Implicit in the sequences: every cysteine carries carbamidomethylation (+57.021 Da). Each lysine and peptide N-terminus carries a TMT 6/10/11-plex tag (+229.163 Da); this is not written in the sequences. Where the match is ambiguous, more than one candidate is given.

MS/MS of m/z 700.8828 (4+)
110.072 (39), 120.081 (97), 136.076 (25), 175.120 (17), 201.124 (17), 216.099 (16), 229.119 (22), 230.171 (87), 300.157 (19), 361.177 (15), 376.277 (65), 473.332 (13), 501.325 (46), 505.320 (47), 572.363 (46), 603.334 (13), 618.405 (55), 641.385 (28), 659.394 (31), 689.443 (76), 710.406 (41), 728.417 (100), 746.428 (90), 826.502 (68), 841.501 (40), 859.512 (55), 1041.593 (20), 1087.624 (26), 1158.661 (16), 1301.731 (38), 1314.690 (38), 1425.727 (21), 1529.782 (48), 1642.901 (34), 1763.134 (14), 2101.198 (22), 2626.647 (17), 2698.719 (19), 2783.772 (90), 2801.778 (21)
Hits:
1. TGIASSILDAISQGSESQHALEK | very high
Calculated mass: 2799.5020 Da
Share of listed intensity explained: 71%
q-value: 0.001
Order not fixed by the main ion series: T1-I3, L8-D9, S12-Q13, G14-E16, S17-Q18
Peak labels: 110.072 is imm(H) | 201.124 is SI internal | 216.099 is SQ internal | 229.119 is LD internal | 230.171 is intact tag | 300.157 is LDA internal | 376.277 is y1 | 473.332 is a3 | 501.325 is b3 | 505.320 is y2 | 572.363 is b4 | 618.405 is y3 | 641.385 is b5-H2O | 659.394 is b5 | 689.443 is y4 | 728.417 is b6-H2O | 746.428 is b6 | 826.502 is y5 | 841.501 is b7-H2O | 859.512 is b7 | 1041.593 is y7 | 1087.624 is b9 | 1158.661 is b10 | 1314.690 is y10 | 1425.727 is y11-NH3 | 1529.782 is y12

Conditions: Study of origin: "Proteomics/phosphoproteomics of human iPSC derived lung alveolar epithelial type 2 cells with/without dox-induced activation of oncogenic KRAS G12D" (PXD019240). The sample under study is from Homo sapiens. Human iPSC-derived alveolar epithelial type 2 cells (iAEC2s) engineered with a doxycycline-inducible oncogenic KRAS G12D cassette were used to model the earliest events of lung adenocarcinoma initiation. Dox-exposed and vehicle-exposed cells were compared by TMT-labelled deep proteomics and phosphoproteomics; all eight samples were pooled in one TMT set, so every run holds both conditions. Sample details: strain: iPSC line with NKX2-1 GFP and SFTPC tdTomato reporters; material: iPSC-derived alveolar epithelial type 2 cells; genotype: doxycycline-inducible KRAS G12D in AAVS1; extract: whole proteome; tmt mix: doxycycline vs vehicle. Peptides were produced with trypsin as the protease. The data come from Q Exactive HF-X. Peaks come from MaxQuant's processed lists, in which most multiply charged fragments are given as 1+.